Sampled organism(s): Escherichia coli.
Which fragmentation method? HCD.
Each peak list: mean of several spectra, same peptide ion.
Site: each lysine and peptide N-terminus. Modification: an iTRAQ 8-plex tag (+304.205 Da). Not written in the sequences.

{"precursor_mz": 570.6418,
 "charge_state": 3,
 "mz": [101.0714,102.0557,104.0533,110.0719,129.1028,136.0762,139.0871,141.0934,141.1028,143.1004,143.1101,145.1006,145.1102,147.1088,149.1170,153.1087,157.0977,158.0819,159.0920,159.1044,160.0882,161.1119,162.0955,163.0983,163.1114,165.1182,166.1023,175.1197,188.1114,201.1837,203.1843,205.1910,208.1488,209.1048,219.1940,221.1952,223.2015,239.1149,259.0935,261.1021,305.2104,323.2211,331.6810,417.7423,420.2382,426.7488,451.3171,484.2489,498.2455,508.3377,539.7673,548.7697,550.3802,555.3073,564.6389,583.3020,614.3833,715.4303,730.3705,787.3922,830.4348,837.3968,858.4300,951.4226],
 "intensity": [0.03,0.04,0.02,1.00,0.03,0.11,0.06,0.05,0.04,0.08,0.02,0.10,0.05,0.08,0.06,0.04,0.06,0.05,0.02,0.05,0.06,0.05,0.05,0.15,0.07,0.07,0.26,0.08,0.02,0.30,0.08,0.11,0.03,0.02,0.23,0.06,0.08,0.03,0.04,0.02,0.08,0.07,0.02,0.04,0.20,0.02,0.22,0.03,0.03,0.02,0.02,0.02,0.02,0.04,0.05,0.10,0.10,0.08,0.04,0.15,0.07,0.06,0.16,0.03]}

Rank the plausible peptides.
{"DYFGAHTYK": 0.99}

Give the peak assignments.
110.0719 is H immonium; 136.0762 is Y immonium; 209.1048 is internal AH; 239.1149 is internal HT; 305.2104 is intact tag; 417.7423 is y4-H2O^2; 420.2382 is b1; 426.7488 is y4^2; 451.3171 is y1; 498.2455 is b6^2; 539.7673 is b7-H2O^2; 548.7697 is b7^2; 555.3073 is a2; 564.6389 is prec-H2O^3; 583.3020 is b2; 614.3833 is y2; 715.4303 is y3; 730.3705 is b3; 787.3922 is b4; 830.4348 is a5; 858.4300 is b5